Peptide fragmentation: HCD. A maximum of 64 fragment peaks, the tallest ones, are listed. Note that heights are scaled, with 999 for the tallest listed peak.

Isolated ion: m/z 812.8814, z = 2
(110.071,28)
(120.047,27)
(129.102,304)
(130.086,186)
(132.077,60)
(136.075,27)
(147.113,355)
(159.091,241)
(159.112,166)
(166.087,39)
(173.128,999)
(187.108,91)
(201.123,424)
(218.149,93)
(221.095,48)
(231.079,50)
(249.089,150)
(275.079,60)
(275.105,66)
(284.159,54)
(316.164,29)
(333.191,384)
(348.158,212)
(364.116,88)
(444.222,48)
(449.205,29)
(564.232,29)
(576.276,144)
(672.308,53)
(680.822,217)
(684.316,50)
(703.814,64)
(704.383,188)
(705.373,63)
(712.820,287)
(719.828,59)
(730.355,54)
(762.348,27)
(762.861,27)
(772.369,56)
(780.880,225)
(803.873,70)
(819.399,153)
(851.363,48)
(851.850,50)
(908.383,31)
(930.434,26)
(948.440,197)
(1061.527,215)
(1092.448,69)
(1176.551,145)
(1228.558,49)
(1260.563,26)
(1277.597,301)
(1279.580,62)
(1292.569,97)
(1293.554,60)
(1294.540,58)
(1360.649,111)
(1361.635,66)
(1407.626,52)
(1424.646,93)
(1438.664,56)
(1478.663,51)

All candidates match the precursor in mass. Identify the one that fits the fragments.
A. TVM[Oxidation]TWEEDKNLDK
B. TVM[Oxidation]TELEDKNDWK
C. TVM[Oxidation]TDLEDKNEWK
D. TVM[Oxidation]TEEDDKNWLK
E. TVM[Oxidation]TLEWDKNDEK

C, sequence TVM[Oxidation]TDLEDKNEWK. Matched b and y ions by option: 10 for A, 12 for B, 16 for C, 10 for D and 10 for E.

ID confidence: very high, 99%
Annotation: 129.102 -> y1-H2O, 130.086 -> y1-NH3, 147.113 -> y1, 159.091 -> imm(W), 173.128 -> a2, 201.123 -> b2, 221.095 -> int. M[Oxidation]T-CO, 231.079 -> int. M[Oxidation]T-H2O, 249.089 -> int. M[Oxidation]T, 284.159 -> b3-CH4SO, 316.164 -> y2-NH3, 333.191 -> y2, 348.158 -> b3, 364.116 -> int. M[Oxidation]TD, 444.222 -> y3-H2O, 449.205 -> b4, 564.232 -> b5, 576.276 -> y4, 680.822 -> y11-CH4SO++, 703.814 -> y11-H2O++, 712.820 -> y11++, 730.355 -> y12-CH4SO++, 762.348 -> y12++, 780.880 -> parent-CH4SO++, 803.873 -> parent-H2O++, 819.399 -> y6, 930.434 -> y7-H2O, 948.440 -> y7, 1061.527 -> y8, 1176.551 -> y9, 1260.563 -> y10-NH3, 1277.597 -> y10, 1292.569 -> b11, 1424.646 -> y11